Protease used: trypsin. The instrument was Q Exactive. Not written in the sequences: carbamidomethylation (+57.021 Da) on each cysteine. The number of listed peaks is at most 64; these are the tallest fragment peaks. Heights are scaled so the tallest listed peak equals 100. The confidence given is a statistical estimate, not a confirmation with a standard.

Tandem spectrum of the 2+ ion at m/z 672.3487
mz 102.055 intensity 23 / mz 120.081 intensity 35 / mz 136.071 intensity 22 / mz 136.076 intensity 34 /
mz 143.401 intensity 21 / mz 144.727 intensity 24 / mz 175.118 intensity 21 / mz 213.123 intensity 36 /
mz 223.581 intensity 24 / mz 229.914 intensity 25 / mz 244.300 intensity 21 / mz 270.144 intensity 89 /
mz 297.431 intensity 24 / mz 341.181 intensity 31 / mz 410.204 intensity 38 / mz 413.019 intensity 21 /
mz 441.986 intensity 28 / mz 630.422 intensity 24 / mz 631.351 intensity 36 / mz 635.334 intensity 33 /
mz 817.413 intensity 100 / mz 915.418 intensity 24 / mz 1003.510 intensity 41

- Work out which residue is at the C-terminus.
  Arginine, i.e. R.

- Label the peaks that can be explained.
  175.12 [y1 +R], 631.35 [y5], 817.41 [y7 +GE], 1003.51 [y9 +SV], 213.12 [b2 +(+42.01)-AV], 270.14 [b3 +G], 341.18 [b4 +A], 410.20 [b5-H2O], 102.06 [immonium E]

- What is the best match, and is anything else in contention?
  (+42.01)-AVGASVGESQLQR
Reliability: 99%